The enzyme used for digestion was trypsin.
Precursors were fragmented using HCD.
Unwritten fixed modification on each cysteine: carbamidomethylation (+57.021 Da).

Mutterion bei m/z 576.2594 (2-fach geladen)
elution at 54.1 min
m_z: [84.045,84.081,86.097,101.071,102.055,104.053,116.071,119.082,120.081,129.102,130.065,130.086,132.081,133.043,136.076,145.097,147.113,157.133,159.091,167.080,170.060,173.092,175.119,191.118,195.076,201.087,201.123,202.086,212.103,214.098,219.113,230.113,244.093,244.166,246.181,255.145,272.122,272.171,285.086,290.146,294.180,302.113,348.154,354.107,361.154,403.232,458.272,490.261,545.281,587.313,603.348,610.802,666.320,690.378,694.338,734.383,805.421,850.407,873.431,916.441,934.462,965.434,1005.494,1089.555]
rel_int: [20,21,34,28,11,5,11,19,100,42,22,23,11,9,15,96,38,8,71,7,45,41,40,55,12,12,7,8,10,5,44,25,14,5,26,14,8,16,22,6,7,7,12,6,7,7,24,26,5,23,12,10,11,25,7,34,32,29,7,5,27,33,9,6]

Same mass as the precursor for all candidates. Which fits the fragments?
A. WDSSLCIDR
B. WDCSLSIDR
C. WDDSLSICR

Final answer: B, WDCSLSIDR.

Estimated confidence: 0.99
Fragment ions: 86.097 -> imm. L/I; 133.043 -> imm. C(cam); 159.091 -> imm. W; 175.119 -> y(1); 290.146 -> y(2); 302.113 -> b(2); 361.154 -> internal CSL; 403.232 -> y(3); 490.261 -> y(4); 603.348 -> y(5); 690.378 -> y(6); 850.407 -> y(7); 965.434 -> y(8)